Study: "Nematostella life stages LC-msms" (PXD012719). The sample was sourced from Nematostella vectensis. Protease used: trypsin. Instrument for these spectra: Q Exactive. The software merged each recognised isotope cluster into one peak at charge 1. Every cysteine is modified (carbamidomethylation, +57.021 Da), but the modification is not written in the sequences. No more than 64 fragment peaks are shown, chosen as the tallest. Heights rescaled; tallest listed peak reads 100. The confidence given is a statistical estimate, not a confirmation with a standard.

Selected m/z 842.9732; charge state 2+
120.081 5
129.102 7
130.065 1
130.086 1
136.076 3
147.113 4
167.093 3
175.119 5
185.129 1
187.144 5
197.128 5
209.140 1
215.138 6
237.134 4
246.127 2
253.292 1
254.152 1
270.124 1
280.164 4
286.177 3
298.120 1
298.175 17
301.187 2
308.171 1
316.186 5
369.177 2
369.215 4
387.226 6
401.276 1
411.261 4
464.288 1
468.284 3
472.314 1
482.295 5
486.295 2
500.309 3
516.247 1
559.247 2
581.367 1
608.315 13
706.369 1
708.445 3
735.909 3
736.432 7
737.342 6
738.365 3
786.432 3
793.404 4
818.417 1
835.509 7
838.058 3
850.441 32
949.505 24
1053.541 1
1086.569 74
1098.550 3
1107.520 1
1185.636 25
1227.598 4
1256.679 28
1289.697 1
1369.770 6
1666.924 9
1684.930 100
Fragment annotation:
175.12	y1
608.32	y5
850.44	y7
949.51	y8
1086.57	y9
1185.64	y10
1256.68	y11
1369.77	y12
735.91	y13++
786.43	y14++
215.14	b2
316.19	b3
500.31	b5
736.43	b7
835.51	b8
197.13	b2-H2O
298.18	b3-H2O
411.26	b4-H2O
482.30	b5-H2O
581.37	b6-H2O
187.14	a2
472.31	a5
1684.93	p
185.13	int IA
209.14	int VH-CO
237.13	int VH
286.18	int TIA
308.17	int AVH
387.23	int TTIA
120.08	immonium F
What it could be:
1) LTTIAVHVLEGTQFR	99%
Modifications: none; Molecular formula: C76H125N21O22; Bond coverage: 10 of 14; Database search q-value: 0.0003; Protein's organism: Nematostella vectensis; Residues the ladder does not order: L9-E10, G11-F14